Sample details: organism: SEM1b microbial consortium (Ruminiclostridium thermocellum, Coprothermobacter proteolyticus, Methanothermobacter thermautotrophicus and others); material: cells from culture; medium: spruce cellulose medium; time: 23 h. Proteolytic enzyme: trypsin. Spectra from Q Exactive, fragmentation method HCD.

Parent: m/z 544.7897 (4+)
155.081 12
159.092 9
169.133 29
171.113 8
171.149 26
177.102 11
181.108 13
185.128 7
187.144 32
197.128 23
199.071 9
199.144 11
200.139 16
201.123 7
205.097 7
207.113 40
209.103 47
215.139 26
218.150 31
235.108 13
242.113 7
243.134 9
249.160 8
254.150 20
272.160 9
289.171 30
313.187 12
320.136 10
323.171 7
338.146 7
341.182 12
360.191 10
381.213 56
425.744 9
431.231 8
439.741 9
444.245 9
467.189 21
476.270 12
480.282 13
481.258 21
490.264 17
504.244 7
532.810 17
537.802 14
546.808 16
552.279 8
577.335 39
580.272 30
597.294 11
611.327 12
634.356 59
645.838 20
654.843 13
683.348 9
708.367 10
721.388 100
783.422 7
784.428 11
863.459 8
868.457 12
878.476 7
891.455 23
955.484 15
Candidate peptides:
  HAEELKGITLESFSGPVYAK [99%]
PTMs: none
Precursor mass error: +3.9 ppm
Protein: Probable D-serine dehydratase (dsdA, B5Y6G7)
Organism: Coprothermobacter proteolyticus
Residues whose order the peaks leave open: H1-A2, G7-I8, A19-K20
Annotated peaks: 218.150 y2; 381.213 y3; 480.282 y4; 577.335 y5; 289.171 y5²⁺; 634.356 y6; 721.388 y7; 868.457 y8; 955.484 y9; 209.103 b2; 338.146 b3; 467.189 b4; 580.272 b5; 708.367 b6; 878.476 b8; 439.741 b8²⁺; 490.264 b9²⁺; 546.808 b10²⁺; 611.327 b11²⁺; 654.843 b12²⁺; 200.139 y2-H2O; 201.123 y2-NH3; 320.136 b3-H2O; 431.231 b8-NH3²⁺; 481.258 b9-H2O²⁺; 537.802 b10-H2O²⁺; 645.838 b12-H2O²⁺; 181.108 a2; 552.279 a5; 155.081 internal-GP; 169.133 internal-PV-CO; 171.113 internal-GI; 187.144 internal-IT-CO; 197.128 internal-PV; 207.113 internal-SF-CO; 215.139 internal-IT; 235.108 internal-SF; 242.113 internal-SGP; 243.134 internal-EL; 254.150 internal-GPV; 272.160 internal-GIT; 341.182 internal-SGPV; 360.191 internal-PVY